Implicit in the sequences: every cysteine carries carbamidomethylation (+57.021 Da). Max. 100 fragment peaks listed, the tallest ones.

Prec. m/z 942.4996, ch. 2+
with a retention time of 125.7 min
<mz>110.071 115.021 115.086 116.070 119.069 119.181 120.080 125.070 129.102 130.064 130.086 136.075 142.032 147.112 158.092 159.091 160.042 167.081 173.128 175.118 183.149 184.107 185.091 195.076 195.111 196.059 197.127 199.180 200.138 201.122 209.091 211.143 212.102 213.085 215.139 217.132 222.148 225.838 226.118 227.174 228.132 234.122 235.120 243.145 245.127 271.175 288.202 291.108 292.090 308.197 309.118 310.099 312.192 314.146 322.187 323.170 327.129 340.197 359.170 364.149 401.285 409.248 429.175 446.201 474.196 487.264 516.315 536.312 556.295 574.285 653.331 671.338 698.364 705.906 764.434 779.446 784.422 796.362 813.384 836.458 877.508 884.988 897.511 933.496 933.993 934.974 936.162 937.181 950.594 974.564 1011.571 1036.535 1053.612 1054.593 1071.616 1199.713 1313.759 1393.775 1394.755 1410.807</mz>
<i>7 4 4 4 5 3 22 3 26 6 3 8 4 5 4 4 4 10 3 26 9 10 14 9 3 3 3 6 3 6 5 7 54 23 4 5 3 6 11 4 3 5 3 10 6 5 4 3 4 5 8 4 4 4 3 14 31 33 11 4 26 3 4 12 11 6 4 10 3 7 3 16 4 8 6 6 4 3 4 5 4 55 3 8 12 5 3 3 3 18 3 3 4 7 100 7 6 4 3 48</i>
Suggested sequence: DPNFPNKPPLTFDIIR
ID confidence: 99%
Runners-up: nothing close
Theoretical neutral mass: 1882.9941 Da; Backbone bonds with an ion: 14 of 15; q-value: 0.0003; Source protein: Protein polybromo-1 (PBRM1, Q86U86); Neutral mass: 1882.985 Da; Peptide ends: one end was not made by the enzyme; Order not shown by the fragments: T11-F12
Fragment annotation: 1071.616 [y9] | 884.988 [y15 2+] | 212.102 [internal-PN] | 1410.807 [y12] | 340.197 [internal-PNK] | 327.129 [b3] | 401.285 [y3] | 175.118 [y1] | 213.085 [b2] | 120.080 [imm F] | 974.564 [y8] | 671.338 [internal-PPLTFD] | 185.091 [a2] | 933.993 [prec-NH3 2+] | 446.201 [a4] | 474.196 [b4] | 359.170 [internal-PNF] | 243.145 [internal-NK] | 184.107 [internal-PN-CO] | 536.312 [y9 2+] | 195.076 [b2-H2O] | 183.149 [internal-PL-CO] | 705.906 [y12 2+] | 933.496 [prec-H2O 2+] | 309.118 [b3-H2O] | 211.143 [internal-PL] | 1199.713 [y10] | 1054.593 [y9-NH3] | 574.285 [internal-PLTFD] | 1313.759 [y11] | 199.180 [internal-II-CO] | 245.127 [internal-FP] | 764.434 [y6] | 779.446 [y13 2+] | 487.264 [internal-FPNK] | 217.132 [internal-FP-CO] | 836.458 [y14 2+] | 308.197 [internal-PPL] | 271.175 [y2-NH3] | 288.202 [y2] | 227.174 [internal-II] | 813.384 [b7] | 364.149 [internal-TFD] | 310.099 [b3-NH3] | 877.508 [y7] | 1053.612 [y9-H2O] | 1393.775 [y12-NH3] | 215.139 [internal-LT] | 158.092 [y1-NH3] | 312.192 [internal-PLT] | 516.315 [y4] | 698.364 [internal-PNFPNK] | 796.362 [b7-NH3] | 197.127 [internal-LT-H2O] | 195.111 [internal-PP]

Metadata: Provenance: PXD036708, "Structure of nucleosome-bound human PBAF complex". Source species: Homo sapiens. Structural study of the recombinant 13-subunit human PBAF chromatin remodeling complex bound to an in vitro acetylated nucleosome in the ADP-BeF3 state. Cross-linking mass spectrometry of the PBAF-nucleosome complex supported cryo-EM model building; the three runs are repeat injections of one cross-linked sample. The peptides come from proteins digested with trypsin. Note that the data were acquired on Q Exactive with HCD fragmentation.